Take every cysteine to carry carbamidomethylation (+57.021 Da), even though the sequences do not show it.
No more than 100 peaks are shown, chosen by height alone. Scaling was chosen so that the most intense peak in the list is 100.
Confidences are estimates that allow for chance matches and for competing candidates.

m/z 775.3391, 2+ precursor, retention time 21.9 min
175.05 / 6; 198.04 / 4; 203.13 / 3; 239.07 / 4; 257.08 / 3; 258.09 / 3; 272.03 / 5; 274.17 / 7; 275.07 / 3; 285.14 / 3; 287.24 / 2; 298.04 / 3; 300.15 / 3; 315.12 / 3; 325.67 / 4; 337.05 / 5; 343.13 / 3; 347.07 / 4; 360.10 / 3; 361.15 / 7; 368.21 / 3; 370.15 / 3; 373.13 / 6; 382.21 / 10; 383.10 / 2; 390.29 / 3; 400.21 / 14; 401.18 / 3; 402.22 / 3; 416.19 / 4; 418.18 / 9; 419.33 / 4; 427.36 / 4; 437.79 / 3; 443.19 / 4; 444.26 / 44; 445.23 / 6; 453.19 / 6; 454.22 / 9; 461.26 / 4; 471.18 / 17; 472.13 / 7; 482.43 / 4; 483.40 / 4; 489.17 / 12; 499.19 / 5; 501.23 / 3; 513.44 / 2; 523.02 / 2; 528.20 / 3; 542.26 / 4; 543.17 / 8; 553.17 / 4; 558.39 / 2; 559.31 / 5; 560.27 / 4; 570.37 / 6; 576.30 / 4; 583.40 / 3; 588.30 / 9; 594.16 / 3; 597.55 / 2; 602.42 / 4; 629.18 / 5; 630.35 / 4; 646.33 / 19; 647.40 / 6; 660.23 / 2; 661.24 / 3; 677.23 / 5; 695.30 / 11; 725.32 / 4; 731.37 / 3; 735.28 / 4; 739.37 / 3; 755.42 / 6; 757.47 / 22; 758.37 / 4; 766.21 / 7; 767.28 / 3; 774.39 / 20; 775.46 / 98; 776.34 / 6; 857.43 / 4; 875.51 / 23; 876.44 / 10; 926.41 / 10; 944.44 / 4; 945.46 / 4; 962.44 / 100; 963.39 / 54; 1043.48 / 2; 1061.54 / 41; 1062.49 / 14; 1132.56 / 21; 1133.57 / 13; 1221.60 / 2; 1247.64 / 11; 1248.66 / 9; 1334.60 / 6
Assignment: AGSSDAVSTQSDGPDR
Match probability: 99%
Other contenders: none
Mods: none
Molecular formula: C59H96N20O29
Calculated monoisotopic mass: 1548.6652 Da
Precursor error: -1.0 ppm
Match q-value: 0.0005
Order taken from the database: A1-S3, T9-Q10, G13-R16
Ion assignments:
b3-H2O: 198.04
b4-H2O: 285.14
a5: 390.29
b5-H2O: 400.21
b5: 418.18
y4: 444.26
y4 isotope: 445.23
a6: 461.26
b6-H2O: 471.18
b6-H2O isotope: 472.13
b6: 489.17
y5-NH3: 542.26
y5: 559.31
b7-H2O: 570.37
b7: 588.30
y6: 646.33
y8-H2O: 857.43
y8: 875.51
y8 isotope: 876.44
y9-H2O: 944.44
y9: 962.44
y9 isotope: 963.39
y10-H2O: 1043.48
y10: 1061.54
y10 isotope: 1062.49
y11: 1132.56
y11 isotope: 1133.57
y12: 1247.64
y12 isotope: 1248.66
y13: 1334.60

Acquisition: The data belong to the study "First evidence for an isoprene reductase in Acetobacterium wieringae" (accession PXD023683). Conditions of this sample: organism: enrichment culture (Acetobacterium wieringae and Comamonas sp.); material: cells; medium: H2/bicarbonate minimal medium; treatment: isoprene; time: 10 days. Digestion was done with trypsin. Instrument: Orbitrap Fusion Lumos (fragmentation by HCD). Expect fragment mass errors of up to 0.5 m/z.